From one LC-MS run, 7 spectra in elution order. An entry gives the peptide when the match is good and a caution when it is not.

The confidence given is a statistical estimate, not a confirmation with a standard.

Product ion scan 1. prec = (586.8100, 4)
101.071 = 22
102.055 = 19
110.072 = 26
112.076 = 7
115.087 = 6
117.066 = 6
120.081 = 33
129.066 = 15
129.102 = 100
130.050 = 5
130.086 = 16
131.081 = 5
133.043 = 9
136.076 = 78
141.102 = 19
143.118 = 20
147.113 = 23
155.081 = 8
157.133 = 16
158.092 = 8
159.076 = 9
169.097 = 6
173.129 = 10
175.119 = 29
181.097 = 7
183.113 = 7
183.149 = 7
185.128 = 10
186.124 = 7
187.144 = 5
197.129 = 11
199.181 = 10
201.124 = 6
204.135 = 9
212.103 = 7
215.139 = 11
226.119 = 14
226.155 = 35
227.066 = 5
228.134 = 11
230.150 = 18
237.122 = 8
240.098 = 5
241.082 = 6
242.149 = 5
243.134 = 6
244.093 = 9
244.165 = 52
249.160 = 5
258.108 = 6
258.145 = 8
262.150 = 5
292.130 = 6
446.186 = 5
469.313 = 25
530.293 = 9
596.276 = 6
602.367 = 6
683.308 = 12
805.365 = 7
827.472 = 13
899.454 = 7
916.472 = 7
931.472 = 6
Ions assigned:
- 101.07: imm. Q
- 102.06: imm. E
- 129.10: b2++
- 130.09: y1-NH3+
- 136.08: imm. Y
- 147.11: y1+
- 186.12: b3++
- 226.16: y2-H2O+
- 244.17: y2+
- 469.31: y4+
Top hit: KKNEELEQLYQDQEVPKPK at M+1 - 85%
Mods: none
Explained intensity: 42%
Protein: Pyridoxine-5'-phosphate oxidase (PNPO, Q9NVS9)
Protein's organism: Homo sapiens
Neutral mass: 2343.211 Da (M+1 peak)

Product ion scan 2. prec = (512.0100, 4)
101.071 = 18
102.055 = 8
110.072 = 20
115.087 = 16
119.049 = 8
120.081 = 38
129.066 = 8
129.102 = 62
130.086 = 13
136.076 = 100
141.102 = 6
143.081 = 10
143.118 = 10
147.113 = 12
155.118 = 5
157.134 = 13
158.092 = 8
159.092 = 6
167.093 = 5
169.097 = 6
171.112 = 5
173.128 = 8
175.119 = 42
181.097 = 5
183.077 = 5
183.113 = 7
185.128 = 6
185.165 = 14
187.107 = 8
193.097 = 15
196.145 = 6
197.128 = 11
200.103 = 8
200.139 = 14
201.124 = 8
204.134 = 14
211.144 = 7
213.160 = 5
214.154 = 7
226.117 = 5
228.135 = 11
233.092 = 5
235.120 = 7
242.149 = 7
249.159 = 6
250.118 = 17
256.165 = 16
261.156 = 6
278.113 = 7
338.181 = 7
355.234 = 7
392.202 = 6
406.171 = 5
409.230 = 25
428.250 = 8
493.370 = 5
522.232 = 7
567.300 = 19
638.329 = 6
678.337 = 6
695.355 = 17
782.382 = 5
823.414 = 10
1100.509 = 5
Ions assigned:
- 101.07: imm. Q
- 110.07: imm. H
- 115.09: a2+
- 136.08: imm. Y
- 143.08: b2+
- 158.09: y1-NH3+
- 175.12: y1+
- 256.17: b3+
- 355.23: b4+
- 392.20: y3-NH3+
- 406.17: internal NYQ
- 409.23: y3+
- 567.30: y5+
- 678.34: y6-NH3+
- 695.36: y6+
- 823.41: y7+
Top hit: AALVAQN[Deamidated]YINYQQGTPHR - 45%; or AALVAQ[Deamidated]NYINYQQGTPHR - 35%; or AALVAQNYIN[Deamidated]YQQGTPHR - 15%
The doubt is over which residue is modified.
Protein: Latexin (LXN, Q9BS40)
Protein's organism: Homo sapiens
Neutral mass: 2044.011 Da

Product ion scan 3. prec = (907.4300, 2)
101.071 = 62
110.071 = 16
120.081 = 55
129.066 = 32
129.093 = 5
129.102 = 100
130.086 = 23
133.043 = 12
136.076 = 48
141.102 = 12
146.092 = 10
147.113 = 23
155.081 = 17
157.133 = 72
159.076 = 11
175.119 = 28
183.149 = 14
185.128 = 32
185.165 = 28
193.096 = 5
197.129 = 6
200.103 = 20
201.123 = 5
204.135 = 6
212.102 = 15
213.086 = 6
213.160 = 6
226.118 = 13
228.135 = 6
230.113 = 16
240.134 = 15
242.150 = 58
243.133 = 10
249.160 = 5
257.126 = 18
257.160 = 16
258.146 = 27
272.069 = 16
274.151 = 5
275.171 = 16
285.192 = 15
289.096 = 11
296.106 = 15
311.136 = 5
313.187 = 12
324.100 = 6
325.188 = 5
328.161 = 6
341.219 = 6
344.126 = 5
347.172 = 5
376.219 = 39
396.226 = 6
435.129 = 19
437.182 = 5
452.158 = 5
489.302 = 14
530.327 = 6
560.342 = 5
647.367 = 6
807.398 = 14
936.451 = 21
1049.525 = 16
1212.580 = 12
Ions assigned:
- 101.07: imm. Q
- 129.10: y1-H2O+
- 130.09: y1-NH3+
- 133.04: imm. C(cam)
- 136.08: imm. Y
- 147.11: y1+
- 157.13: a2+
- 185.13: b2+
- 242.15: b3+
- 257.16: y2-H2O+
- 258.15: y2-NH3+
- 275.17: y2+
- 285.19: a4+
- 313.19: b4+
- 376.22: y3+
- 437.18: internal C[Carbamidomethyl]YL
- 489.30: y4+
- 560.34: y5+
- 647.37: y6+
- 807.40: y7+
- 936.45: y8+
- 1049.53: y9+
- 1212.58: y10+
Top hit: AIGAQ[Deamidated]C[Carbamidomethyl]YLEC[Carbamidomethyl]SALTQK - 80%; or AIGAQC[Carbamidomethyl]YLEC[Carbamidomethyl]SALTQK at M+1 - 20%
Deamidation and a 13C precursor both add about 1 Da.
Protein: Rho-related GTP-binding protein RhoJ (RHOJ, Q9H4E5)
Protein's organism: Homo sapiens
Neutral mass: 1812.845 Da

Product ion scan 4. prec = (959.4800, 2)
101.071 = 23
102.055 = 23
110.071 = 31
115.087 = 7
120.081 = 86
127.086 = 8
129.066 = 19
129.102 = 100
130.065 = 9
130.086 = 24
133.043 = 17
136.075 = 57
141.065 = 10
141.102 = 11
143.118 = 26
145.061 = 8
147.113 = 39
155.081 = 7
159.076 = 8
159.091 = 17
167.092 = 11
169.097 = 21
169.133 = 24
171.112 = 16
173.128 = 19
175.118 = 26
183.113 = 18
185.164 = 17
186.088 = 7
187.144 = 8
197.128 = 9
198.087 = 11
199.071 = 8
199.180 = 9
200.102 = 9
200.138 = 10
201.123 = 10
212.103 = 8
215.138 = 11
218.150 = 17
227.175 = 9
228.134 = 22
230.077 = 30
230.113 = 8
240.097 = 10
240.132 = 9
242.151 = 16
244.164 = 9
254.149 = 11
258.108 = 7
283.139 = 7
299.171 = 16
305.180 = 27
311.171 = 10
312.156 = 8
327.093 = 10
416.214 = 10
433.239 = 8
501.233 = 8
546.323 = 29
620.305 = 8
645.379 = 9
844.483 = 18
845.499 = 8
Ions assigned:
- 101.07: imm. Q
- 102.06: imm. E
- 129.10: y1-H2O+
- 130.09: y1-NH3+
- 147.11: y1+
- 159.08: a2+
- 200.14: y2-H2O+
- 201.12: y2-NH3+
- 218.15: y2+
- 305.18: y3+
- 416.21: y4-NH3+
- 433.24: y4+
- 546.32: y5+
- 844.48: y8+
Top hit: ADDGGLTEQSVAQVLQSAK at M+1 - 85%; or ADDGGLTEQ[Deamidated]SVAQVLQSAK - 5%
Deamidation and a 13C precursor both add about 1 Da.
Mods: none
Explained intensity: 31%
Protein: Coatomer subunit zeta-2 (COPZ2, Q9P299)
Protein's organism: Homo sapiens
Neutral mass: 1916.945 Da (M+1 peak)

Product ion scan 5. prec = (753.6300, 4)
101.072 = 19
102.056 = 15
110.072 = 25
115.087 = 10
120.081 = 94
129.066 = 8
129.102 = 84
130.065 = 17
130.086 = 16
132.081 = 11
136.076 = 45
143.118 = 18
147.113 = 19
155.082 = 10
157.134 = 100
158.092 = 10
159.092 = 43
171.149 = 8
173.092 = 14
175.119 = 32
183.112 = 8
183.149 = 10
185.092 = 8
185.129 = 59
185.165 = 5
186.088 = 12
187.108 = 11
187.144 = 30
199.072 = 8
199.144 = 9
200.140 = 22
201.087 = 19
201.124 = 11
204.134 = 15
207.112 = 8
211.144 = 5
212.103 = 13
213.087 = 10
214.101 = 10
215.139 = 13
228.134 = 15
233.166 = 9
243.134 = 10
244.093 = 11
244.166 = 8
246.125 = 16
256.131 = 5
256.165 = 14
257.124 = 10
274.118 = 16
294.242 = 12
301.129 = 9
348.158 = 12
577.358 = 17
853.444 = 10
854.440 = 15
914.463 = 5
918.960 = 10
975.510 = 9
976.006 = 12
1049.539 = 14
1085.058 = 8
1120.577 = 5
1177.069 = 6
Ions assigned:
- 101.07: imm. Q
- 102.06: imm. E
- 120.08: imm. F
- 157.13: a2+
- 158.09: y1-NH3+
- 159.09: imm. W
- 175.12: y1+
- 185.13: b2+
- 256.17: b3+
- 257.12: internal NAA
- 577.36: y4+
- 976.01: y17++
- 1049.54: y18++
- 1085.06: y19++
- 1120.58: y20++
Top hit: ALAESWNAAFLESSAKEN[Deamidated]QTAVDVFRR - 30%; or ALAESWNAAFLESSAKENQ[Deamidated]TAVDVFRR - 30%; or ALAESWNAAFLESSAKENQTAVDVFRR at M+1 - 25%
Protein: GTP-binding protein Rheb (RHEB, Q15382)
Protein's organism: Homo sapiens
Neutral mass: 3010.491 Da

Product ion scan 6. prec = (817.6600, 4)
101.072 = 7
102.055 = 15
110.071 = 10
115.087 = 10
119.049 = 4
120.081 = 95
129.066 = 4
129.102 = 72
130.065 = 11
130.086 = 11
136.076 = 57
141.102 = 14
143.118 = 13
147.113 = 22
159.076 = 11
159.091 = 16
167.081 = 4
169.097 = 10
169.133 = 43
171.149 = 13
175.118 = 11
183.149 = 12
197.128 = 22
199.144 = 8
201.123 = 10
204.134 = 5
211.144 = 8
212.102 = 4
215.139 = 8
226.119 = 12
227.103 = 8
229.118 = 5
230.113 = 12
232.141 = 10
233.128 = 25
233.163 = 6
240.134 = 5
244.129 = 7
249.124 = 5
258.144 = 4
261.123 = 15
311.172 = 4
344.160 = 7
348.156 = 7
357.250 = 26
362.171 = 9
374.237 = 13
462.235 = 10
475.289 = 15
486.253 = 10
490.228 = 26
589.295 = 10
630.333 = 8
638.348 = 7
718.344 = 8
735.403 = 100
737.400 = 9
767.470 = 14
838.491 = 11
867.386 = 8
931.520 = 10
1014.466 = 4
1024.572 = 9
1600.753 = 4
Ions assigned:
- 102.06: imm. E
- 120.08: imm. F
- 129.10: y1-H2O+
- 130.09: y1-NH3+
- 136.08: imm. Y
- 147.11: y1+
- 201.12: a2+
- 212.10: internal TGA-H2O
- 229.12: b2+
- 230.11: internal TGA
- 311.17: internal NPV
- 344.16: internal PYT-H2O
- 348.16: internal SYP
- 362.17: internal PYT
- 374.24: y4+
- 475.29: y5+
- 486.25: b4+
- 490.23: internal PYTGA
- 589.30: internal PYTGAV
- 638.35: y6+
- 718.34: b6-H2O+
- 735.40: y7+
- 931.52: y9+
Top hit: LDKESYPVFYLFRDGDFENPVPYTGAVK at M+1 - 90%
Mods: none
Explained intensity: 55%
Protein: Endoplasmic reticulum resident protein 29 (ERP29, P30040)
Protein's organism: Homo sapiens
Neutral mass: 3266.611 Da (M+1 peak)

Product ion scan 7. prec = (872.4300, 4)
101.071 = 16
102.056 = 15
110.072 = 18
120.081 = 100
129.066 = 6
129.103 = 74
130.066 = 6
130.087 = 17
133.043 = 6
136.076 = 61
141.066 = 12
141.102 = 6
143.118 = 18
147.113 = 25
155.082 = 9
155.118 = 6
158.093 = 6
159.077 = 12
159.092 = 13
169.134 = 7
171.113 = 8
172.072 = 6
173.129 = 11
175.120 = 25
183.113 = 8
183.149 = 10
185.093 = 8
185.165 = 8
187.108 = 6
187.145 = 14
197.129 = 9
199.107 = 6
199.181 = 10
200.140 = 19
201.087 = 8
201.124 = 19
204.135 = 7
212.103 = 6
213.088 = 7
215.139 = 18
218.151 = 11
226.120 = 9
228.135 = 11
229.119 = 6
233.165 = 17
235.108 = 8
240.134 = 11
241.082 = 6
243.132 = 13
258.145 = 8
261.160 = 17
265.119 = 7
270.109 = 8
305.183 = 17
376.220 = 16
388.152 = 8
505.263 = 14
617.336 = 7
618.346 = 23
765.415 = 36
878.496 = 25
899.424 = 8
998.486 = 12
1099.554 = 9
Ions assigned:
- 101.07: imm. Q
- 102.06: imm. E
- 120.08: imm. F
- 129.10: y1-H2O+
- 130.09: y1-NH3+
- 136.08: imm. Y
- 143.12: internal GL-CO
- 147.11: y1+
- 159.08: a2+
- 171.11: internal GL
- 200.14: y2-H2O+
- 201.09: internal EA
- 201.12: y2-NH3+
- 215.14: internal LE-CO
- 218.15: y2+
- 229.12: internal DL
- 233.17: internal LF-CO
- 243.13: internal LE
- 261.16: internal LF
- 265.12: internal TY
- 305.18: y3+
- 376.22: y4+
- 505.26: y5+
- 618.35: y6+
- 765.42: y7+
- 878.50: y8+
- 899.42: b8+
- 998.49: b9+
Top hit: ADLEAQRDVTYEEAKQFAEEN[Deamidated]GLLFLEASAK - 70%; or ADLEAQRDVTYEEAKQ[Deamidated]FAEENGLLFLEASAK - 10%; or ADLEAQRDVTYEEAKQFAEENGLLFLEASAK at M+1 - 10%
Protein: Ras-related protein Rab-14 (RAB14, P61106)
Protein's organism: Homo sapiens
Neutral mass: 3485.691 Da

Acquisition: Organism of origin: Homo sapiens. Proteins were proteolysed with trypsin. Fragmentation method: HCD.